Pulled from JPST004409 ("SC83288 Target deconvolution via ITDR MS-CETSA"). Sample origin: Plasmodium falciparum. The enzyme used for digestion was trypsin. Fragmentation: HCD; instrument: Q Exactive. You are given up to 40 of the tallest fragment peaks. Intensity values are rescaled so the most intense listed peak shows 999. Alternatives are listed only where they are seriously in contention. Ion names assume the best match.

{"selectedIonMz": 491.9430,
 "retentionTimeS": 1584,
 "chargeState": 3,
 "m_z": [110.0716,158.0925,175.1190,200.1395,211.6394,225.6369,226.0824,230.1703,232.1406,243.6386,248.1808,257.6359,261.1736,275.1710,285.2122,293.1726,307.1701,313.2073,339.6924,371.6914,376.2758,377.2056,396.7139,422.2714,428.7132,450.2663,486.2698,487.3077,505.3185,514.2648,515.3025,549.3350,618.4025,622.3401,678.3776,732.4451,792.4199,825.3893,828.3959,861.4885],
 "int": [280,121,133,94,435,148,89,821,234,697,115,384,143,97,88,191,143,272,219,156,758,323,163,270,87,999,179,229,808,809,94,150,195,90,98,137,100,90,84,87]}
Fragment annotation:
imm. H: 110.0716
cleaved tag: 230.1703
b2++: 257.6359
b3++: 307.1701
b4++: 371.6914
y1+: 376.2758
b1+: 377.2056
b5++: 428.7132
b2-CH4SO+: 450.2663
precursor-NH3+++: 486.2698
y2-H2O+: 487.3077
y2+: 505.3185
b2+: 514.2648
b3-CH4SO+: 549.3350
y3+: 618.4025
b4-CH4SO+: 678.3776
y4+: 732.4451
b5-CH4SO+: 792.4199
y5+: 861.4885
Match: [TMT6plex]-M[Oxidation]HVENIEK[TMT6plex] [99%]
Modified residues: a TMT 6/10/11-plex tag on the N-terminus, oxidation on M1 and a TMT 6/10/11-plex tag on K8; Molecular formula: C58[13C]8H110N14[15N]2O19S; Calculated monoisotopic mass: 1472.8063 Da; Precursor error: +0.6 ppm; Intensity explained: 64%; Backbone bonds with an ion: 7 of 7; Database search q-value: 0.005; Termini: one end was not made by the enzyme; Residues the ladder does not order: none